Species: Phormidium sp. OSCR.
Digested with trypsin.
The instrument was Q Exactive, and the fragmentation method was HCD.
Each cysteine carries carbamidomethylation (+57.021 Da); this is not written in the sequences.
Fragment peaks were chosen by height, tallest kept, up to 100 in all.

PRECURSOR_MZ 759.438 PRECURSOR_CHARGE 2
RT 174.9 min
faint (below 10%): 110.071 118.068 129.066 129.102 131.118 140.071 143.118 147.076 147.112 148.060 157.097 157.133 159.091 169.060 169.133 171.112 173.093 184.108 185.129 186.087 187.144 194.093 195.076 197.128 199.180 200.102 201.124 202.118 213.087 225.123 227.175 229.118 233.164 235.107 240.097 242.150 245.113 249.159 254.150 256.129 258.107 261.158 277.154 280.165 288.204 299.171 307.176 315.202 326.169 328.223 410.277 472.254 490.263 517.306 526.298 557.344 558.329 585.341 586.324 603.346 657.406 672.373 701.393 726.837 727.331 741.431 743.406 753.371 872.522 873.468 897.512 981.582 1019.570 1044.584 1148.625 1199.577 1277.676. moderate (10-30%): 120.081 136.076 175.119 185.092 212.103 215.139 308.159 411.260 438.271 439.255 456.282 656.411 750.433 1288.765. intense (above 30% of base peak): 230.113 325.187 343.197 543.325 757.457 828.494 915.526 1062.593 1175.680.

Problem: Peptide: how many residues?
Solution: It contains 14 residues.

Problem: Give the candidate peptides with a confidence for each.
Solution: QTLLFSATLPSAIR (confidence 0.99)

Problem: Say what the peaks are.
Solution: 175.119 y1 +R, 288.204 y2 +I, 543.325 y5 +PSA, 656.411 y6 +L, 757.457 y7 +T, 828.494 y8 +A, 915.526 y9 +S, 1062.593 y10 +F, 1175.680 y11 +L, 1288.765 y12 +L, 230.113 b2 +QT, 343.197 b3 +L, 456.282 b4 +L, 603.346 b5 +F, 526.298 y5-17, 897.512 y9-18, 1044.584 y10-18, 212.103 b2-18, 213.087 b2-17, 325.187 b3-18, 326.169 b3-17, 438.271 b4-18, 439.255 b4-17, 585.341 b5-18, 586.324 b5-17, 672.373 b6-18, 743.406 b7-18, 202.118 a2, 315.202 a3, 750.433 precursor-18(2+), 157.097 internal PS-28, 157.133 internal AI-28, 173.093 internal AT, 185.092 internal PS, 185.129 internal AI, 187.144 internal TL-28, 197.128 internal TL-18, 199.180 internal LL-28, 215.139 internal TL, 227.175 internal LL, 233.164 internal LF-28, 235.107 internal FS, 256.129 internal PSA, 261.158 internal LF, 328.223 internal TLL, 120.081 Imm-F

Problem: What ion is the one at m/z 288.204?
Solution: The ion observed at m/z 288.204 is y2. It represents the last 2 residues (IR), charge 1+.